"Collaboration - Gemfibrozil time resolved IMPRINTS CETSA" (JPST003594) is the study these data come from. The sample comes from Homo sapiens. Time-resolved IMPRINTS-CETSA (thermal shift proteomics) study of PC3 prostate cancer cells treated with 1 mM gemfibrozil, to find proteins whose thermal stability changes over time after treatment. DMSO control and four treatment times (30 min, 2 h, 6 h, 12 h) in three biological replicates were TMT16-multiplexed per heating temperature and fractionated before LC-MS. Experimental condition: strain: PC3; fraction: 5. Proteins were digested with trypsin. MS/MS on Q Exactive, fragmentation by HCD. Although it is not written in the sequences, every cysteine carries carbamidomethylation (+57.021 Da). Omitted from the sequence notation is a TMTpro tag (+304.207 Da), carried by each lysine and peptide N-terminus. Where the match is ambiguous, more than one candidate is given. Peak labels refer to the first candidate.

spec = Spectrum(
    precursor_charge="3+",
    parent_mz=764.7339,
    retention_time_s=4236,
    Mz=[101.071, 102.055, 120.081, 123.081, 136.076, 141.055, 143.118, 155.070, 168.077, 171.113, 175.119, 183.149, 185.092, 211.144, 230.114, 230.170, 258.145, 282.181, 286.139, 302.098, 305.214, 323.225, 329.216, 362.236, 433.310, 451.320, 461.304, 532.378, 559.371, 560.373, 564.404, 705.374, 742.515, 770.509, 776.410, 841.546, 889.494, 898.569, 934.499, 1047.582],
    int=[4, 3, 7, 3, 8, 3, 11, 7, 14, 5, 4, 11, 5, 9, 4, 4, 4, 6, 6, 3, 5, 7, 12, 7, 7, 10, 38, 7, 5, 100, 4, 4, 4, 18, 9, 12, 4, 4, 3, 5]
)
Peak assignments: b1 +G 362.24; b2 +V 461.30; b3 +V 560.37; b5 +PL 770.51; b6 +A 841.55; b7 +G 898.57; y3-H2O 258.15; a2 433.31; a3 532.38; a5 742.52; int(GL-CO) 143.12; int(GL) 171.11; int(PL-CO) 183.15; int(PL) 211.14; int(TQ) 230.11; int(PLA) 282.18; int(GLD) 286.14; int(DGE) 302.10; imm. Q 101.07; imm. E 102.06; intact tag 305.21
Matches:
* GVVPLAGTDGETTTQGLDGLS | 90%
Modifications: only the fixed ones | Calculated monoisotopic mass: 2291.1817 Da | Matched intensity: 70% | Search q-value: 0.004 | Source protein: Fructose-bisphosphate aldolase C (ALDOC, P09972) | Residues: 112-132 | Species: Homo sapiens | Peptide ends: one end was not made by the enzyme